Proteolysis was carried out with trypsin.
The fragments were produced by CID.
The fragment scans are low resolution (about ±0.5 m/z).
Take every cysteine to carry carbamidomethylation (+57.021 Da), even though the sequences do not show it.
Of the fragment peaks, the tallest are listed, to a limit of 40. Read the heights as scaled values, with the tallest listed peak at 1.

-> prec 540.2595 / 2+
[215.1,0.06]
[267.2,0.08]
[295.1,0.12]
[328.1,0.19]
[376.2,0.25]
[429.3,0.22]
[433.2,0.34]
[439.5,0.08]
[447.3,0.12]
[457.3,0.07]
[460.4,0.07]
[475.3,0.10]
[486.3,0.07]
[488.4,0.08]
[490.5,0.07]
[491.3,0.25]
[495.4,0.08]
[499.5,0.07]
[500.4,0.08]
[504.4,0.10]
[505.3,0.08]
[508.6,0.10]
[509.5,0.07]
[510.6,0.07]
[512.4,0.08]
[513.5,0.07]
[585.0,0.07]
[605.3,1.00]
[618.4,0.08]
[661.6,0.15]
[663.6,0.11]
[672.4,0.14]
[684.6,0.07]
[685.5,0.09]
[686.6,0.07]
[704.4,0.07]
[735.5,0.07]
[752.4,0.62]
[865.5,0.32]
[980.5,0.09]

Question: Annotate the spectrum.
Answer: 215.1 b2, 328.1 b3, 376.2 y3, 433.2 y7++, 447.3 a4, 457.3 b4-H2O, 475.3 b4, 491.3 y4, 605.3 y5, 704.4 b6, 752.4 y6, 865.5 y7, 980.5 y8

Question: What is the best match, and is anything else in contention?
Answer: VDLFNDSNR (confidence 99%)